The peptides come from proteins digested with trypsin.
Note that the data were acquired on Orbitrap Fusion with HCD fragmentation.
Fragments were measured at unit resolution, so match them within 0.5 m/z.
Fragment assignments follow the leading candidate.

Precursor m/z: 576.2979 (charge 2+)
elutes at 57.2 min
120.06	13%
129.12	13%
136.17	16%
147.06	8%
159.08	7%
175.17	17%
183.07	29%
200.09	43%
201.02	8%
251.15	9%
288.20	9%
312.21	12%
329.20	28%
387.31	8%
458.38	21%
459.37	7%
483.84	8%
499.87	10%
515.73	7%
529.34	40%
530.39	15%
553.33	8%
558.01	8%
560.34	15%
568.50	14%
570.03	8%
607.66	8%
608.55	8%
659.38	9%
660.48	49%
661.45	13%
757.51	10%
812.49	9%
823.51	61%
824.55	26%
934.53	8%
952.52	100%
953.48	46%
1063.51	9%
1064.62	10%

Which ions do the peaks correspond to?
  952.52 y_8
  823.51 y_7
  660.48 y_6
  953.48 y_8 13C
  200.09 b_2
  529.34 y_5
  183.07 b_2-NH3
  329.20 b_3
  824.55 y_7 13C
  458.38 y_4
  175.17 y_1
  136.17 Imm-Y
  530.39 y_5 13C
  661.45 y_6 13C
  312.21 b_3-NH3
  288.20 y_2
  1063.51 y_9-NH3
  934.53 y_8-H2O
  387.31 y_3
  459.37 y_4 13C

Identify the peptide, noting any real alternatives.
AQEYMAAVIR
Certainty: high
Also possible: none

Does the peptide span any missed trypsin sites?
None.

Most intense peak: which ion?
The signal at m/z 952.52 is annotated y_8: the last 8 residues (EYMAAVIR), charge 1+.

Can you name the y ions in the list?
y1, y2, y3, y4, y5, y6, y7 and y8.

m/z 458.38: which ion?
m/z 458.38 represents y_4, namely the last 4 residues (AVIR), charge 1+.